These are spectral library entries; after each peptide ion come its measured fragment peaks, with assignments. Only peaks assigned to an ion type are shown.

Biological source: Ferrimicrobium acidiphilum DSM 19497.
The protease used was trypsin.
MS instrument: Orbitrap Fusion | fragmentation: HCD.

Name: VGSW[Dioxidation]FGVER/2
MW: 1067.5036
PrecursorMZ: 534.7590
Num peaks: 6
157.10 13 b2+
460.25 48 y4+
607.32 47 y5+
825.38 19 y6+
912.42 35 y7+
969.45 100 y8+
Reliability: very likely, 90%

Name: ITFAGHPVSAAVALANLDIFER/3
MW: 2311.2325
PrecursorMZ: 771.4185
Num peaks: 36
175.12 7 y1+
185.13 6 int AL
299.17 5 int LAN
304.16 3 y2+
451.23 12 y3+
491.26 3 b10++
526.78 22 b11++
564.32 17 y4+
567.31 5 b12-H2O++
576.32 37 b12++
602.83 5 b13-H2O++
611.83 52 b13++
627.33 7 b6+
659.37 4 b14-H2O++
668.38 8 b14++
679.34 48 y5+
703.90 4 b15++
760.91 4 b16++
765.75 3 precursor-NH3+++
792.43 24 y6+
817.46 10 b17++
889.45 8 y7-NH3+
906.47 86 y7+
960.48 17 y8-NH3+
977.51 100 y8+
981.52 11 b10+
1049.57 6 y20++
1052.56 75 b11+
1073.57 10 y9-NH3+
1090.59 45 y9+
1144.60 7 y10-NH3+
1151.62 34 b12+
1161.63 26 y10+
1222.66 69 b13+
1260.69 3 y11+
1335.74 9 b14+
Reliability: near certain, 99%

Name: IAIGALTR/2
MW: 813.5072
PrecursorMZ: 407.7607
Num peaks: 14
157.13 41 a2+
158.09 3 y1-NH3+
171.11 3 int IG
175.12 11 y1+
185.13 30 b2+
242.15 4 int AIG
259.14 4 y2-NH3+
372.22 4 y3-NH3+
389.25 6 y3+
460.29 13 y4+
500.28 3 y5-NH3+
517.31 100 y5+
630.39 89 y6+
701.43 56 y7+
Reliability: near certain, 99%

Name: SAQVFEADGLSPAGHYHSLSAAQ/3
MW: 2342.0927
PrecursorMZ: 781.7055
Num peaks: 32
159.08 15 b2+
218.11 15 y2+
287.14 53 b3+
376.19 6 y4+
386.20 26 b4+
619.80 8 y12++
620.30 9 y12++ isotope
662.31 5 b6+
663.31 13 y13++
733.35 8 b7+
748.37 14 y15++
805.88 16 y16++
832.89 11 y17-NH3++
841.41 26 y17++
876.42 6 y8+
896.92 6 y18-H2O++
897.42 11 y18-NH3++
897.92 16 y18-NH3++ isotope
905.93 20 y18++
970.96 14 y19-NH3++
979.46 64 y19++
979.96 100 y19++ isotope
1020.00 6 y20-H2O++
1020.49 13 y20-NH3++
1029.00 25 y20++
1029.49 36 y20++ isotope
1070.51 8 y10+
1084.51 6 y21-NH3++
1090.50 6 b22-NH3++
1238.59 51 y12+
1325.63 17 y13+
1326.63 20 y13+ isotope
Reliability: near certain, 99%